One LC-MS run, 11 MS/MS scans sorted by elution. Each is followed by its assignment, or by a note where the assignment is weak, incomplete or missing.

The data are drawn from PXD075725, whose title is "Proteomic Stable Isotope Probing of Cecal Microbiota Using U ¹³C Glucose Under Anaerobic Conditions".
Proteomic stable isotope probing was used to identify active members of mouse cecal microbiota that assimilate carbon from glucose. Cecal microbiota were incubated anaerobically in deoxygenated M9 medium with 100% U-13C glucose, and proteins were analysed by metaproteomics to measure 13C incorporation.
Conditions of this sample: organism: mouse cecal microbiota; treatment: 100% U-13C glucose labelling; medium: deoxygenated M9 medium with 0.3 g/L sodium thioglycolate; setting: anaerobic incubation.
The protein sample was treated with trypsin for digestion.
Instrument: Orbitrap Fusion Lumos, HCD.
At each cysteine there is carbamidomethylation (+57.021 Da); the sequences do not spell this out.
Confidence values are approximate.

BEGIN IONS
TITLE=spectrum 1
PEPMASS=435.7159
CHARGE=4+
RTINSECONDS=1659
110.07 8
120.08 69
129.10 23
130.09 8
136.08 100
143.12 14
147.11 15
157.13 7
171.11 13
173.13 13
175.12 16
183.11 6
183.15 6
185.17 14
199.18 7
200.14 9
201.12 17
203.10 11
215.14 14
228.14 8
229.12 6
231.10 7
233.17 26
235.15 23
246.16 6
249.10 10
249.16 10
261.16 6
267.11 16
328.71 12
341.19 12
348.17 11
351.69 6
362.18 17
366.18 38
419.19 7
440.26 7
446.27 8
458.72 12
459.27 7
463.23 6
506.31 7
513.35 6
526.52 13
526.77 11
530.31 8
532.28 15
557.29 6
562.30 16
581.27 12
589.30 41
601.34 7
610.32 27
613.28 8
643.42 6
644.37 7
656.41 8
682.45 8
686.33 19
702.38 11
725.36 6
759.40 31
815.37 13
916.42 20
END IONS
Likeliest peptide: EHVPVYVTEDMVGHK
Probability correct: 0.99
PTMs: none; Bond coverage: 11 of 14
Ions assigned: imm(H) at 110.07; y1-H2O at 129.10; y1-NH3 at 130.09; imm(Y) at 136.08; y1 at 147.11; b2-H2O at 249.10; b2 at 267.11; y3 at 341.19; b3-H2O at 348.17; b3 at 366.18; y4 at 440.26; y8++ at 458.72; b4 at 463.23; b5 at 562.30; y10-NH3++ at 581.27; y6 at 686.33; b6 at 725.36; y7 at 815.37; y8 at 916.42

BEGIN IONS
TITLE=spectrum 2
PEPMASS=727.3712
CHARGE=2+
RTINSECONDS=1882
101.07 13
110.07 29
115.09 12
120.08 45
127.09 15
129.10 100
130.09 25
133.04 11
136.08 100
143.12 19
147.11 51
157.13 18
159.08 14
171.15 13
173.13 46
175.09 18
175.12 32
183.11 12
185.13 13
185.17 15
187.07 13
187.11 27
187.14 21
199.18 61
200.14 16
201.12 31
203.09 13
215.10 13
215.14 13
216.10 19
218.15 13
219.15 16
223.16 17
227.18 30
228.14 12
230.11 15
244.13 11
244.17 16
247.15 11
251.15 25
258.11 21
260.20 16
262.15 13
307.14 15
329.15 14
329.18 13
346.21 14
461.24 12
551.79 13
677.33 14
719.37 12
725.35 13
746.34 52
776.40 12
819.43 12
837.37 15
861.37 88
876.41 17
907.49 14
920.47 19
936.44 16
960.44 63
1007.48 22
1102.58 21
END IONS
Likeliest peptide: AMTDKAEAAAAYIK
Probability correct: 0.65
Ions assigned: y1-H2O at 129.10; y1-NH3 at 130.09; imm(Y) at 136.08; y1 at 147.11; a2 at 175.09; b2 at 203.09; y2 at 260.20; int(KAE) at 329.18; y8-NH3 at 819.43; y9 at 907.49; b10 at 960.44

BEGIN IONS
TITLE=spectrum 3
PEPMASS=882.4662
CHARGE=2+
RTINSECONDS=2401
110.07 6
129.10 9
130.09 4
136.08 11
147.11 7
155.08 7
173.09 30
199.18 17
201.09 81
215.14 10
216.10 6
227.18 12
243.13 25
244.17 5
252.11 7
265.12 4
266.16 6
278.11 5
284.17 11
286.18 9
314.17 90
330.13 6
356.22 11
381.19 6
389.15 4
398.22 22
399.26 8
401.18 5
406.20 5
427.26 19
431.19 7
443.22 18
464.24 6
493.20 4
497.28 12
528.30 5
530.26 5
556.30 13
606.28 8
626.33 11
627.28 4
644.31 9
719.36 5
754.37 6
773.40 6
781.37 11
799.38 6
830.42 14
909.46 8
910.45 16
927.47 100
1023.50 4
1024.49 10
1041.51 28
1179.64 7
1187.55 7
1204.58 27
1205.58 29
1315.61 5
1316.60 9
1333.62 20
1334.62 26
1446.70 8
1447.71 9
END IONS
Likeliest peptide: TNNAALAQILNKDYSK
Probability correct: 0.90
PTMs: none; Bond coverage: 5 of 15
Ions assigned: y1-H2O at 129.10; y1-NH3 at 130.09; imm(Y) at 136.08; y1 at 147.11; b2 at 216.10; b4 at 401.18; y6 at 754.37; y10 at 1179.64

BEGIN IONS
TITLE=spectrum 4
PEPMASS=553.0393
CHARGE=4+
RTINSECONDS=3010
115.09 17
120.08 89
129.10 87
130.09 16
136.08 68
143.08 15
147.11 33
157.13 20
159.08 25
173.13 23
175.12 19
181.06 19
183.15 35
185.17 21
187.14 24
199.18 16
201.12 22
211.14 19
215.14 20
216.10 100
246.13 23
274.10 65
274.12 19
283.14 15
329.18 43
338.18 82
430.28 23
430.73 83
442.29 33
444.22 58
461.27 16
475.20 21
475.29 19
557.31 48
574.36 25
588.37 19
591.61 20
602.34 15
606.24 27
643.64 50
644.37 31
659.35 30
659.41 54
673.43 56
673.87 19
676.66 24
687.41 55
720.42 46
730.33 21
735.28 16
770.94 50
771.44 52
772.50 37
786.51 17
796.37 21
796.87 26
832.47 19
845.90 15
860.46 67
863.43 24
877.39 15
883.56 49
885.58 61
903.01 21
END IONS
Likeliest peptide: TGDMPLVLHGGTGIPEDMIKK
Probability correct: 0.90
PTMs: none; Bond coverage: 5 of 20
Ions assigned: y1-H2O at 129.10; y1-NH3 at 130.09; y1 at 147.11; b2 at 159.08; b3 at 274.10; y7++ at 430.73; y10-H2O++ at 557.31; y17+++ at 602.34; y7 at 860.46; y17++ at 903.01

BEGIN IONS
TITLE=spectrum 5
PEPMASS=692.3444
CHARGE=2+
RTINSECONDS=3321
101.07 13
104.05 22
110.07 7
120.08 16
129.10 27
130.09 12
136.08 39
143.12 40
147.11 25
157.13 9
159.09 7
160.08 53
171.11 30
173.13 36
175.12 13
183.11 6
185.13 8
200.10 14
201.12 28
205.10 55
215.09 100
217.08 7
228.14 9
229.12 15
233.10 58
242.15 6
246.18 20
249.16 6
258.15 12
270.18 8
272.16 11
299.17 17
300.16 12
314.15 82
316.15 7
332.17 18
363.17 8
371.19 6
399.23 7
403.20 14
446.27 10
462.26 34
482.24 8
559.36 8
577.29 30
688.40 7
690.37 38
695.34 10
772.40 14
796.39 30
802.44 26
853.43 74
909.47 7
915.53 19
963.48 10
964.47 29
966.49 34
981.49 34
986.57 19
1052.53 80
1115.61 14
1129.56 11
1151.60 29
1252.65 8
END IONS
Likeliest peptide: MTVAQYLDSEVK
Probability correct: 0.99
PTMs: none; Bond coverage: 10 of 11
Ions assigned: imm(Q) at 101.07; imm(M) at 104.05; y1-H2O at 129.10; y1-NH3 at 130.09; imm(Y) at 136.08; int(VA-CO) at 143.12; y1 at 147.11; int(VA) at 171.11; int(TV-CO) at 173.13; int(TV-H2O) at 183.11; int(AQ) at 200.10; int(TV) at 201.12; a2 at 205.10; b2-H2O at 215.09; int(SE) at 217.08; int(LD) at 229.12; b2 at 233.10; y2 at 246.18; int(TVA) at 272.16; int(VAQ) at 299.17; b3-H2O at 314.15; int(LDS) at 316.15; b3 at 332.17; int(AQY) at 363.17; b4 at 403.20; y4 at 462.26; y8-H2O++ at 482.24; y5 at 577.29; y6 at 690.37; y7 at 853.43; y8-H2O at 963.48; y8-NH3 at 964.47; y8 at 981.49; y9 at 1052.53; y10 at 1151.60; y11 at 1252.65

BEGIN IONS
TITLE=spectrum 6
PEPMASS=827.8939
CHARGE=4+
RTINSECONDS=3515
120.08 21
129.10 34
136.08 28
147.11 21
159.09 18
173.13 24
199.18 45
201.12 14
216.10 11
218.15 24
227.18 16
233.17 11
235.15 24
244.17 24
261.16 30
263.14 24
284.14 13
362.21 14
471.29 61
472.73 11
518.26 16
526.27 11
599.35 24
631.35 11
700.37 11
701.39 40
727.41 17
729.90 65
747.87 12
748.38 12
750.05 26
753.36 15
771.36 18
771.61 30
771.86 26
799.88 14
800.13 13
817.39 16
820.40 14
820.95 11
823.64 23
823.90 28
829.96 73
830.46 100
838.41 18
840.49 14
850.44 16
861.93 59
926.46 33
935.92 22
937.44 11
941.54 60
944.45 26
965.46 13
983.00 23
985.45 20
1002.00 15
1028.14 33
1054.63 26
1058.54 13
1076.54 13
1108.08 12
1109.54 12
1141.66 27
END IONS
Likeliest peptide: IISDHSGQPFEKVEADSDRDYWMIAAEAK
Probability correct: 0.60
Ions assigned: imm(F) at 120.08; y1-H2O at 129.10; imm(Y) at 136.08; y1 at 147.11; imm(W) at 159.09; a2 at 199.18; y2-NH3 at 201.12; y2 at 218.15; b2 at 227.18; y27++++ at 771.36; y27++++ M+1 at 771.61; y27++++ M+2 at 771.86; b8-H2O at 820.40; parent-NH3++++ at 823.64; parent-NH3++++ M+1 at 823.90; b8 at 838.41; y16++ at 935.92; y17++ at 985.45; y27+++ at 1028.14

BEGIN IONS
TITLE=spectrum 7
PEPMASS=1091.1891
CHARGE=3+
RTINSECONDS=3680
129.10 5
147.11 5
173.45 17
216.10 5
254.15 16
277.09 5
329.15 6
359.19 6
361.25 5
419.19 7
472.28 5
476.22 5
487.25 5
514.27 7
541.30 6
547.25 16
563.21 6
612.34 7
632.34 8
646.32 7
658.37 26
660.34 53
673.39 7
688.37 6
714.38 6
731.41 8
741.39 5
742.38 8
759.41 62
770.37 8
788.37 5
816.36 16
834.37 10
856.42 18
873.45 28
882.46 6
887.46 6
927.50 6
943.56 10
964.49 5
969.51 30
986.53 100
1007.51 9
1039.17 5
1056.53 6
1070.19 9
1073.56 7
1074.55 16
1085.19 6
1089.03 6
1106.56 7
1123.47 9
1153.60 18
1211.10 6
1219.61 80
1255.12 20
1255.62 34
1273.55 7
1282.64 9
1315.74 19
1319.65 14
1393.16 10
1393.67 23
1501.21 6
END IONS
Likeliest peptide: GTLSQM[Oxidation]EAPEAQSYFANDPQFPSRLETIK
Probability correct: 0.90
PTMs: oxidation on M6; Bond coverage: 10 of 28
Ions assigned: y1-H2O at 129.10; y1 at 147.11; b3-H2O at 254.15; int(EAQ) at 329.15; b4 at 359.19; y3 at 361.25; y8++ at 472.28; int(LSQM[Oxidation]) at 476.22; b5 at 487.25; y11++ at 658.37; b8-CH4SO at 770.37; b8-H2O at 816.36; b8 at 834.37; y15-NH3++ at 873.45; y8 at 943.56; parent-H2O+++ at 1085.19; y19++ at 1106.56; y21-NH3++ at 1211.10; y21++ at 1219.61; y22++ at 1255.12; y22++ M+1 at 1255.62; y11 at 1315.74; y23++ at 1319.65; y24++ at 1393.16; y24++ M+1 at 1393.67

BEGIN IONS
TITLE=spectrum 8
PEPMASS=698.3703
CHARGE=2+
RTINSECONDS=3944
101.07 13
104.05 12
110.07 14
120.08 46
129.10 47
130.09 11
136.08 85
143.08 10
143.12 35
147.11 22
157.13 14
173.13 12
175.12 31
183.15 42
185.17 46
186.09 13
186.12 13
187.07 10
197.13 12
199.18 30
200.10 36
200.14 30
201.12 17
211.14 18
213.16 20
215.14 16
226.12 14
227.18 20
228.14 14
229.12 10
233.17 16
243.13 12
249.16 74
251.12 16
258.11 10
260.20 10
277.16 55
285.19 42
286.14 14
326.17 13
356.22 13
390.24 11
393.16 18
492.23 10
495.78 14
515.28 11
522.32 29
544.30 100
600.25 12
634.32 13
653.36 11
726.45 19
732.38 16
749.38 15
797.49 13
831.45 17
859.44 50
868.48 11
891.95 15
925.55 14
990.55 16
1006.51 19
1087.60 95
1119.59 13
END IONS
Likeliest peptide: YIIFPQMAGDLK
Probability correct: 0.95
PTMs: none; Bond coverage: 6 of 11
Ions assigned: imm(Q) at 101.07; imm(M) at 104.05; imm(F) at 120.08; y1-H2O at 129.10; y1-NH3 at 130.09; imm(Y) at 136.08; y1 at 147.11; a2 at 249.16; y2 at 260.20; b2 at 277.16; int(GDL) at 286.14; b3 at 390.24; int(PQMAGD) at 600.25; y6 at 634.32; y8 at 859.44; y9 at 1006.51; y10 at 1119.59
Probable co-eluting peptide: LIEIQAPEVILR [z=2] - y1 at 175.12; b2 at 227.18; b3 at 356.22; y6 at 726.45; y7 at 797.49; y8 at 925.55

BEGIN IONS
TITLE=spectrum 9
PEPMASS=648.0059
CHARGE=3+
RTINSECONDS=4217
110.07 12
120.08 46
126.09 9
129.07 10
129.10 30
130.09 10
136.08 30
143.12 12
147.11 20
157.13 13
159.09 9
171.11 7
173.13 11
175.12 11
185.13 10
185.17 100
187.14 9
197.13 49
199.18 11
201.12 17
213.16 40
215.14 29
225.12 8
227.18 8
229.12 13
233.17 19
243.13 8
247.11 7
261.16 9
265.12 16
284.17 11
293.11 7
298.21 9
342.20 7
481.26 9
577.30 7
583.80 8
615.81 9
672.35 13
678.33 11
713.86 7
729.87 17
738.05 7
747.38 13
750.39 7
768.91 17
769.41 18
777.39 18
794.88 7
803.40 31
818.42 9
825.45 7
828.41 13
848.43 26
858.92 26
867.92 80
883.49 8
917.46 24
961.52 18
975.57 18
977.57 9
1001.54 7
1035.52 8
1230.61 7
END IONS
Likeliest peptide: EYIGEFDIPVKPLMYK
Probability correct: 0.75
Ions assigned: imm(F) at 120.08; y1-H2O at 129.10; y1-NH3 at 130.09; imm(Y) at 136.08; y1 at 147.11; a2 at 265.12; b2 at 293.11; y13++ at 768.91; y13++ M+1 at 769.41; y14++ at 825.45; y8 at 975.57

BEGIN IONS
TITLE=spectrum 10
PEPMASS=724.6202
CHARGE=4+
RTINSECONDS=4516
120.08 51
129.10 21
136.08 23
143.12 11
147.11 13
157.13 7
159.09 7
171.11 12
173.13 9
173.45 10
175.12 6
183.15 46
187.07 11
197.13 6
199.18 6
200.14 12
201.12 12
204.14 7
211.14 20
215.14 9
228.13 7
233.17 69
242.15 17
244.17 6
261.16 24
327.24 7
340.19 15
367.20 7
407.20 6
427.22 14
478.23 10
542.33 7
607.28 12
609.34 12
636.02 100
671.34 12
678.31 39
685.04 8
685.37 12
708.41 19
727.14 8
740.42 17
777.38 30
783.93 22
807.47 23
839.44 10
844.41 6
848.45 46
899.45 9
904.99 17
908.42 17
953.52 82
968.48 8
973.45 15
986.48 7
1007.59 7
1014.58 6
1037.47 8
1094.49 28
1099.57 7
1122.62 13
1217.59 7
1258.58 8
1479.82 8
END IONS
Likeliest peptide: not identified

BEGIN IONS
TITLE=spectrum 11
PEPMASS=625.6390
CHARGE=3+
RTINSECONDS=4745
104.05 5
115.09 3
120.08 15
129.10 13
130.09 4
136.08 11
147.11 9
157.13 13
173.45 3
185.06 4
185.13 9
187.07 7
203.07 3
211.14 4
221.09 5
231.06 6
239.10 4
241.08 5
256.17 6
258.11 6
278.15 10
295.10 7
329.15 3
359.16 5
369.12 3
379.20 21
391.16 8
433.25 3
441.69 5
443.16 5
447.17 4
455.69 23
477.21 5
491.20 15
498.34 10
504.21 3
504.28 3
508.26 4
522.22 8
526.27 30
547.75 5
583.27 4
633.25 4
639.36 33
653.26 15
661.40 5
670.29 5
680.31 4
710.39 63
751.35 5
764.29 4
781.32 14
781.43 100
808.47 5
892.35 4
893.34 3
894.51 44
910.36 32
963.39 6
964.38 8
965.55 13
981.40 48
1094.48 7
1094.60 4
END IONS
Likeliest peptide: FEIM[Oxidation]GEEEIAFKM[Oxidation]IR
Probability correct: 0.35
Ions assigned: imm(M) at 104.05; imm(F) at 120.08; y5 at 710.39; y6 at 781.43; y7 at 894.51